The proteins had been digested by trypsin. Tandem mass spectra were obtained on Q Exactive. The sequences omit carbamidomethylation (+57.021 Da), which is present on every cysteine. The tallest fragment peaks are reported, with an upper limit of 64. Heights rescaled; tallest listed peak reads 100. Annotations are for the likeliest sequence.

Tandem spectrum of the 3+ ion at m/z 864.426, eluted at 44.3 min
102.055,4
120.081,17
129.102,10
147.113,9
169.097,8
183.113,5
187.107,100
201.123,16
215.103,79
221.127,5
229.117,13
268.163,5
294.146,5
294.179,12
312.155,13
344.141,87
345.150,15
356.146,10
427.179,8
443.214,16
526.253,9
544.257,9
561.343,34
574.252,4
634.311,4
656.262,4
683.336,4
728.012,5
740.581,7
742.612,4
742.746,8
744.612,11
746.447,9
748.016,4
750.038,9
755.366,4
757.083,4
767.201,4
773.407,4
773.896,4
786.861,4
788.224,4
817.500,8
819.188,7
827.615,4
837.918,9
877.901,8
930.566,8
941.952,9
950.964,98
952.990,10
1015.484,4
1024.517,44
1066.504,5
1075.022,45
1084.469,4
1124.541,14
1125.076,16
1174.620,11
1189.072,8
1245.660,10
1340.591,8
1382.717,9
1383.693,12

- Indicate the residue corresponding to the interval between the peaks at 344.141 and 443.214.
  The gap amounts to 99.073; the matching residue is valine (V) at residue mass 99.068.

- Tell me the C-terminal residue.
  Lysine (K)

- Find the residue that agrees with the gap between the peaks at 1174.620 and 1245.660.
  Difference 71.040, in line with alanine (A) (residue mass 71.037).

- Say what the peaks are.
  147.113 y1 +K; 294.179 y2 +F; 561.343 y5 +PAV; 746.447 y7 +GK; 817.500 y8 +A; 930.566 y9 +L; 1174.620 y11 +ED; 1245.660 y12 +A; 1382.717 y13 +H; 773.407 y14 2+ +Y; 837.918 y15 2+ +E; 950.964 y17 2+ +PE; 1024.517 y18 2+ +F; 1075.022 y19 2+ +T; 1124.541 y20 2+ +V; 750.038 y20 3+; 1189.072 y21 2+ +E; 215.103 b2 +DV; 344.141 b3 +E; 443.214 b4 +V; 544.257 b5 +T; 129.102 y1-H2O; 941.952 y17-H2O 2+; 1015.484 y18-H2O 2+; 1066.504 y19-NH3 2+; 526.253 b5-H2O; 187.107 a2; 169.097 internal-PA; 183.113 internal-VT-H2O; 201.123 internal-VT; 229.117 internal-VE; 268.163 internal-PAV; 656.262 internal-PEEYH; 102.055 immonium E; 120.081 immonium F

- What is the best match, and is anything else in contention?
  DVEVTFPEEYHAEDLAGKPAVFK (almost certain)